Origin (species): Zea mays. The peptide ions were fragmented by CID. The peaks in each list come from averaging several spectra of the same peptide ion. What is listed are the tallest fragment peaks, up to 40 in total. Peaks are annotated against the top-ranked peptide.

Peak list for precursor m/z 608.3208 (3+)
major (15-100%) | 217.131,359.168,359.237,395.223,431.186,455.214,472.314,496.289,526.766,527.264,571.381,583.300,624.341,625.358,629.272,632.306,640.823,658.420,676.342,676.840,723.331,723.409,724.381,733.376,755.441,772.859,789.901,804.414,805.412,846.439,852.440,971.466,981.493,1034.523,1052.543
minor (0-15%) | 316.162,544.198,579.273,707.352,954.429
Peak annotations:
723.41,y6
640.82,y11 2+
676.84,y12 2+ 13C
1052.54,y9
359.17,b3
676.34,y12 2+
852.44,y7
624.34,y5
583.30,y10 2+
496.29,y4
981.49,y8
527.26,y9 2+ 13C
971.47,b9
846.44,y15 2+
724.38,y13-NH3 2+
455.21,b4-NH3
789.90,y14 2+
526.77,y9 2+
632.31,y11-NH3 2+
217.13,a2
1034.52,y9-H2O
954.43,b9-NH3
Ranked matches:
1. MLNLAN[+0.9840]LAEEVQIAHR [0.99]
Monoisotopic mass: 1821.9407 Da | Matched intensity: 56% | Bonds covered: 12 of 15 | Species: Zea mays